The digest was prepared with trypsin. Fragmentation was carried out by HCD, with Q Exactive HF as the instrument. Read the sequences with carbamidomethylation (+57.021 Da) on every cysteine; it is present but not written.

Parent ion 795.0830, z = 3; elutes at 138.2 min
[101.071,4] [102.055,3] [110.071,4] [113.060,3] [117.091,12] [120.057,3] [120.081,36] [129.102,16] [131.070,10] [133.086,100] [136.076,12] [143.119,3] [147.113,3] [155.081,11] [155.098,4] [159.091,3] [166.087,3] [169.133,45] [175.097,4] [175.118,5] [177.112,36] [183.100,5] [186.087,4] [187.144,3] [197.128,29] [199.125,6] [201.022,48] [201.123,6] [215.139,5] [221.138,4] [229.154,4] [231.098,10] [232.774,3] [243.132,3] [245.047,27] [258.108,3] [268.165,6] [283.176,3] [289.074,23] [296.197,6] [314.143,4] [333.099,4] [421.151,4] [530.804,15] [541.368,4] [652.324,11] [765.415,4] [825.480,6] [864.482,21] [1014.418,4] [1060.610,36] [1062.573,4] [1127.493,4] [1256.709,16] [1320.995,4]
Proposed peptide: NAQTQGMEPGLPVPVVITAFADK (0.90)
Modified residues: none
Formula: C106H171N27O33S
Calculated mass: 2382.2253 Da
Intensity explained: 29%
Backbone bonds with an ion: 9 of 22
Measured neutral mass: 2382.227 Da
Cleavage: one end was not made by the enzyme
Peak identities:
101.071  immonium Q
102.055  immonium E
120.081  immonium F
129.102  y1-H2O
147.113  y1
186.087  b2
268.165  internal PGL
296.197  internal VPV
314.143  b3
530.804  y10++
652.324  y6
765.415  y7
864.482  y8
1014.418  b10
1060.610  y10
1127.493  b11
1256.709  y12